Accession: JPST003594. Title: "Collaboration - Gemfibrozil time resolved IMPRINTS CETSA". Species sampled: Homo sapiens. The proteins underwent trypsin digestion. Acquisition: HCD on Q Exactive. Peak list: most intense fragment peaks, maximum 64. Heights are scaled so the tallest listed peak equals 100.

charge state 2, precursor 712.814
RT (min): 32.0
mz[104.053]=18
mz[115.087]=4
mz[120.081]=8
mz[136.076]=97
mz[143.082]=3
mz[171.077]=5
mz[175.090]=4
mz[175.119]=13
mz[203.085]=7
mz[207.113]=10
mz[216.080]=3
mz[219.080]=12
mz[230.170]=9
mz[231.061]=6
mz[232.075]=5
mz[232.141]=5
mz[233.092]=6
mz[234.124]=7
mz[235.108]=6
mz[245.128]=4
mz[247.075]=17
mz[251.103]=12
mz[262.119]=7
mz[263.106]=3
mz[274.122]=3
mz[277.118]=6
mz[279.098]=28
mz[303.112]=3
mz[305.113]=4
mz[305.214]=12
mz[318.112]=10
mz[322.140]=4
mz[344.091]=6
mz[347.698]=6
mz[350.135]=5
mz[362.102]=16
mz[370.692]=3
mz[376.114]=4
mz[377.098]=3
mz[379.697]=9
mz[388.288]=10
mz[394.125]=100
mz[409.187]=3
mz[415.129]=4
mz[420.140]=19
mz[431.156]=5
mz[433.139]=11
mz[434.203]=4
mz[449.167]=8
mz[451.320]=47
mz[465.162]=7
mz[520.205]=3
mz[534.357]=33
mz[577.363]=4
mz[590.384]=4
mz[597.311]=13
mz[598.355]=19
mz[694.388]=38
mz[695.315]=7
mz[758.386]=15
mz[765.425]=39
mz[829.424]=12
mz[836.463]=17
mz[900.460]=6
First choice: YDDMAAC[Carbamidomethyl]M[Oxidation]K[TMTpro], near certain, 99%
Modifications: carbamidomethylation on C7, oxidation on M8 and a TMTpro tag on K9 | Monoisotopic mass: 1423.6106 Da | Bond coverage: 7 of 8 | Source protein: 14-3-3 protein zeta/delta (YWHAZ, P63104) | Residues: 19-27 | Precursor neutral mass: 1423.613 Da
Peaks accounted for:
mz,ion
394.125,b3
136.076,imm. Y
451.320,y1
765.425,y4-CH4SO
694.388,y3-CH4SO
534.357,y2-CH4SO
279.098,b2
598.355,y2
104.053,imm. M
836.463,y5-CH4SO
247.075,internal DM
362.102,internal DDM
758.386,y3
219.080,internal DM-CO
251.103,a2
305.214,intact tag
829.424,y4
433.139,internal DDMA
318.112,internal DMA
203.085,internal MA
231.061,internal DD
900.460,y5
232.075,internal AC[Carbamidomethyl]
376.114,b3-H2O
175.090,internal MA-CO
115.087,internal AA-CO
274.122,internal MAA
143.082,internal AA
303.112,internal AAC[Carbamidomethyl]